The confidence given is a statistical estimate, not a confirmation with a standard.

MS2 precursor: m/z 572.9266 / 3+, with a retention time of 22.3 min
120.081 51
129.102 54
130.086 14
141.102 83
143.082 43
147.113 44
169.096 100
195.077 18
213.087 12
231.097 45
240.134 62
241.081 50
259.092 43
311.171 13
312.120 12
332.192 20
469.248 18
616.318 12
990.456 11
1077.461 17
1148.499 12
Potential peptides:
1) EEAPAAASENMFHGQK [99%]
Precursor error: +0.4 ppm | Matched intensity: 96% | Bond coverage: 8 of 15 | Protein match: Scol-GGT (A0A646QD69) | Order not shown by the fragments: A3-A6, E9-M11, G14-Q15
Ion assignments: Imm-F at 120.081, y1-H2O at 129.102, y1-NH3 at 130.086, internal AP-CO at 141.102, internal AA at 143.082, y1 at 147.113, internal AP at 169.096, a2 at 231.097, internal APA at 240.134, b2-H2O at 241.081, b2 at 259.092, internal APAA at 311.171, b3-H2O at 312.120, y3 at 332.192, y4 at 469.248, y5 at 616.318, y8 at 990.456, y9 at 1077.461, y10 at 1148.499

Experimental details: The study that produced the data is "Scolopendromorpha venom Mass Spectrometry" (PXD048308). Enzymatic digestion was performed using trypsin. Which instrument? Q Exactive HF.